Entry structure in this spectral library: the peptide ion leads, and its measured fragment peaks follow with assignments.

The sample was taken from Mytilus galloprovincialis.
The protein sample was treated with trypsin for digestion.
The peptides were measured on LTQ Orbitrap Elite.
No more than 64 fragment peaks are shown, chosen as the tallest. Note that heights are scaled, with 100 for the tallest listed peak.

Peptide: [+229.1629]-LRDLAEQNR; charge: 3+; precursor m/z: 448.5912
101.07  8 <immonium Q>, 102.05  14 <immonium E>, 110.07  9, 112.09  8 <immonium R-NH3>, 115.09  8, 132.14  6, 157.11  4 <y1-H2O>, 158.09  13 <y1-NH3>
167.09  5, 175.12  49 <y1>, 185.13  5 <int. LA>, 201.12  5, 212.10  7, 213.09  5, 230.17  42 <cleaved tag>, 240.10  5
243.11  5 <int. QN>, 253.24  59, 255.11  6, 255.25  5, 257.25  67, 259.26  10, 259.27  65, 261.27  100
272.14  10 <y2-NH3>, 315.26  4 <a1>, 343.25  12 <b1>, 345.20  6, 376.28  22, 400.19  8 <y3-NH3>, 415.29  8, 417.22  33 <y3>
473.33  6, 482.33  16 <b2-NH3>, 489.36  6, 525.37  6, 528.25  12 <y4-H2O>, 546.26  36 <y4>, 560.40  5, 593.82  4
597.36  91 <b3-NH3>, 602.30  6, 614.38  5 <b3>, 617.30  70 <y5>, 673.37  7, 710.44  21 <b4-NH3>, 730.38  34 <y6>, 739.41  5
770.42  5, 781.48  11 <b5-NH3>, 798.50  5 <b5>, 818.45  5, 845.41  25 <y7>, 927.54  9 <b6>, 928.72  4, 984.49  9 <y8-NH3>
997.59  4, 1024.79  4, 1030.53  5, 1033.54  4, 1215.30  5, 1263.27  6, 1286.26  5, 1326.27  5
Conf.: 99%

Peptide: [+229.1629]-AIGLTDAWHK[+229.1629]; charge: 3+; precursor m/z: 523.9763
110.07  43 <immonium H>, 132.08  5, 136.08  2, 156.08  3, 159.09  57 <immonium W>, 170.06  2, 187.09  2, 188.16  2
217.08  4 <int. TD>, 230.13  2, 230.17  41 <cleaved tag>, 248.18  3, 253.24  41, 257.26  45, 261.27  47, 273.21  5 <a1>
301.21  17 <b1>, 324.15  3 <int. WH>, 330.27  3, 343.26  2, 356.21  3, 375.27  2, 376.28  65 <y1>, 386.26  2
386.30  4 <a2>, 414.29  17 <b2>, 429.09  2, 459.31  8, 471.31  51 <b3>, 482.26  2, 513.34  65 <y2>, 556.40  8 <a4>
584.40  30 <b4>, 645.14  2, 667.43  5 <b5-H2O>, 685.45  9 <b5>, 699.41  12 <y3>, 728.48  4, 770.45  2 <y4>, 782.46  3 <b6-H2O>
799.47  4, 800.47  100 <b6>, 815.45  2, 843.51  4 <a7>, 871.20  2, 871.51  25 <b7>, 885.48  3 <y5>, 889.24  2
890.52  2, 969.61  2, 986.53  3 <y6>, 1011.58  2, 1022.07  2, 1029.59  5, 1057.58  2 <b8>, 1146.96  2
1224.00  2, 1280.19  2, 1299.47  2, 1333.52  2, 1349.53  2, 1426.18  3, 1463.15  2, 1488.72  2
Conf.: 99%

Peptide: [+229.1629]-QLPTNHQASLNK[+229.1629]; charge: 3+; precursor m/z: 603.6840
101.07  9 <immonium Q>, 110.07  83 <immonium H>, 132.14  5, 136.08  5, 173.69  5, 188.16  5, 224.87  5, 230.17  61 <cleaved tag>
253.24  60, 255.26  72, 257.26  76, 257.27  11, 259.27  71, 261.27  100, 261.99  5, 283.08  5
329.02  6, 330.24  9 <a1>, 334.85  5, 342.23  5, 358.23  28 <b1>, 376.28  22 <y1>, 401.74  5, 414.57  5 <y9³⁺>
437.13  8, 454.26  9, 456.58  5, 457.68  5, 471.31  34 <b2>, 475.97  5, 490.32  26 <y2>, 494.27  5
522.51  5, 558.02  5, 560.80  5, 566.43  5, 587.17  5, 591.37  10, 624.47  5, 651.40  5 <b4-H2O>
658.46  5, 669.41  17 <b4>, 690.44  29 <y4>, 755.46  10 <a5>, 761.47  48 <y5>, 767.43  6, 776.27  6, 783.46  74 <b5>
833.41  6, 879.34  6, 889.53  10 <y6>, 903.16  9, 920.52  10 <b6>, 934.80  7, 1060.69  8, 1062.03  7
1073.36  8, 1167.06  9, 1246.72  7, 1364.12  8, 1382.83  8, 1736.24  9, 1759.89  9, 1793.38  9
Conf.: 99%